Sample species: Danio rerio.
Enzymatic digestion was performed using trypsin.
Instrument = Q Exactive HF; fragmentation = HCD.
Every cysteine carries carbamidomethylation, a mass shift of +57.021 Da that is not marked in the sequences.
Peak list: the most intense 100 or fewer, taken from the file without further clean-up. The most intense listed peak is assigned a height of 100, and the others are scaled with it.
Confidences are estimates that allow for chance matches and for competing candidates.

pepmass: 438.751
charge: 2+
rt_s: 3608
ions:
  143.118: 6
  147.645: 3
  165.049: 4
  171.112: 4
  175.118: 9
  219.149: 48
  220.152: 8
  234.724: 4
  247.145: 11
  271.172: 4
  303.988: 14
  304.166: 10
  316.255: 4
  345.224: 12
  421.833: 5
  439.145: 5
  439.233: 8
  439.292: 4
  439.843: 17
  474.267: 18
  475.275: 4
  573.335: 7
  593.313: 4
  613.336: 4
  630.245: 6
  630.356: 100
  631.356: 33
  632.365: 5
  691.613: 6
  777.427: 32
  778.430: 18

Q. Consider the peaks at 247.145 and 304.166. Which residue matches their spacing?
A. The residue mass of glycine (G) is 57.021, which matches the gap of 57.021.

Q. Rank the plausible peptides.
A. VFGVEGLR (confidence 99%)

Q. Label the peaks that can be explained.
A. 143.118 = int(GL-CO) | 171.112 = int(GL) | 175.118 = y1 | 219.149 = a2 | 220.152 = a2 iso1 | 247.145 = b2 | 304.166 = b3 | 345.224 = y3 | 474.267 = y4 | 475.275 = y4 iso1 | 573.335 = y5 | 613.336 = y6-NH3 | 630.356 = y6 | 631.356 = y6 iso1 | 632.365 = y6 iso2 | 777.427 = y7 | 778.430 = y7 iso1

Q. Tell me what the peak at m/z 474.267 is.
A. The m/z 474.267 peak is y4, meaning the last 4 residues (EGLR), charge 1+.

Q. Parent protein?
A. Choline dehydrogenase (chdh, E7EY13), residues 528 to 535.